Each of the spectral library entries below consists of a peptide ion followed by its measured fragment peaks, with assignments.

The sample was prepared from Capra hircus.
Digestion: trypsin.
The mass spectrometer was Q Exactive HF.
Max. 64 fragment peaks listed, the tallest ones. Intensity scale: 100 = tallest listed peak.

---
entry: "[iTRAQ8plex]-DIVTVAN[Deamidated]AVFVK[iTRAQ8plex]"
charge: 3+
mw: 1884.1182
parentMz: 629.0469
productMz: [110.071,129.102,139.087,141.066,141.093,141.103,143.107,145.100,147.109,149.117,153.107,159.077,159.104,163.111,171.114,173.128,175.120,183.112,187.072,201.124,201.183,203.183,205.191,215.122,219.150,219.193,221.194,223.201,227.424,233.132,241.119,247.145,258.110,286.140,305.209,311.173,316.699,332.204,358.217,367.221,380.201,407.752,419.236,420.236,450.316,451.315,505.329,533.320,550.383,604.395,632.257,632.389,689.412,697.451,715.427,733.438,796.521,804.513,814.492,832.506,903.548,982.589,1018.573,1089.610]
abundance: [9,6,5,6,7,6,5,11,18,5,4,13,5,6,5,12,7,11,14,14,31,20,12,6,32,28,17,10,4,5,6,12,9,12,11,4,9,4,40,20,7,15,6,100,4,88,10,96,46,8,4,72,11,41,90,48,12,4,15,23,20,5,11,11]
label: [null,null,null,null,null,null,null,null,null,null,null,"AN[Deamidated]-CO internal",null,null,"VA internal","VT-CO internal",null,"VT-H2O internal","AN[Deamidated] internal","VT internal",null,null,null,null,"VF-CO internal",null,null,null,null,null,null,"VF internal",null,"VAN[Deamidated] internal","intact tag",null,null,null,null,null,null,null,null,"b_1",null,"y_1","a_2","b_2","y_2","a_3",null,"b_3",null,"y_3","b_4-H2O","b_4","y_4","a_5","b_5-H2O","b_5","b_6","y_6","b_7","b_8"]
Match confidence: 99%

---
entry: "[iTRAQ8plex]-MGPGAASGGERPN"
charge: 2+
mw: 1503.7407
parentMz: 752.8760
productMz: [112.087,127.086,141.091,141.103,145.101,147.109,165.118,172.107,201.183,203.185,205.192,212.104,219.194,221.195,227.433,230.114,255.144,275.091,304.225,305.210,383.170,386.216,408.255,436.251,493.271,572.266,629.298,647.346,708.362,716.335,718.390,743.882,744.367,766.343,783.383,787.368,812.404,858.407,915.434,923.473,955.460,971.436,980.491,995.460,1012.474,1035.436,1052.471,1069.505,1086.506,1111.518,1183.513,1200.545,1201.531,1286.574,1341.625,1345.625,1347.631,1358.644,1362.644,1364.648,1515.575]
abundance: [7,7,10,15,10,24,9,6,27,14,6,7,16,7,10,38,7,7,8,18,9,15,16,64,31,6,11,6,9,12,8,7,16,7,6,10,7,6,8,7,10,9,10,18,32,8,36,54,17,13,58,100,12,7,7,6,16,7,12,11,6]
label: ["immonium R-NH3",null,null,null,null,null,null,null,null,null,null,"y_2-H2O",null,null,null,"y_2",null,null,null,null,null,"y_3","a_1","b_1","b_2",null,"y_6","b_4",null,"y_7","b_5","p-H2O 2+","p-NH3 2+",null,null,"y_8",null,"y_9","y_10",null,null,null,null,"y_11-NH3","y_11",null,"y_12-NH3","y_12",null,null,null,null,null,null,null,null,null,null,null,null,null]
Match confidence: 99%